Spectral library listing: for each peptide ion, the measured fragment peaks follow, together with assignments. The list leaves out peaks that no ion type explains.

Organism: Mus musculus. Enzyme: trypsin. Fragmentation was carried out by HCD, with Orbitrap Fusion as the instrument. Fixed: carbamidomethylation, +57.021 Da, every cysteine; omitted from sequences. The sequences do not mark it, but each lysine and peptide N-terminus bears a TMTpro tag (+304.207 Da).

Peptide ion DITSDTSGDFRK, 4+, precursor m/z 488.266
120.081:27 immonium F
161.092:25 internal TS-28
171.077:50 internal TS-18
175.072:23 internal SD-28
189.087:27 internal TS
203.067:36 internal SD
260.088:22 internal SGD
286.104:30 internal TSD-18
304.114:12 internal TSD
304.177:14 internal FR
305.215:74 tag ion
369.236:19 y3-17^2
377.749:450 y3^2
420.242:999 b1
451.321:90 y1
463.774:62 y5^2
505.332:113 a2
507.290:175 y6^2
533.327:469 b2
548.807:12 y7-18^2
557.814:245 y7^2
590.395:33 y2-17
606.321:43 y8-18^2
606.379:13 a3
615.327:118 y8^2
616.364:120 b3-18
634.374:90 b3
649.837:70 y9-18^2
658.843:187 y9^2
703.397:16 b4-18
709.367:18 y10^2
721.407:15 b4
737.466:16 y3-17
836.434:36 b5
Posterior probability: 0.99

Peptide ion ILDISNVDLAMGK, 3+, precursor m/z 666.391
104.053:91 immonium M
183.113:49 internal IS-18
186.124:35 internal NV-28
201.124:82 internal IS
202.082:108 internal SN
214.119:47 internal NV
215.103:32 internal VD
229.118:98 internal LD
305.215:141 tag ion
320.196:34 y3^2
329.146:69 internal NVD
342.204:32 internal LDI
390.305:105 a1
416.178:74 internal SNVD
418.300:405 b1
451.321:335 y1
508.343:999 y2
531.384:148 b2
639.383:608 y3
646.411:997 b3
710.421:343 y4
731.503:39 a4
759.495:561 b4
823.504:40 y5
828.517:244 b5-18
846.527:270 b5
932.571:38 a6
938.534:71 y6
942.559:90 b6-18
960.569:373 b6
1157.635:53 b8-17
1174.665:351 b8
Posterior probability: 0.99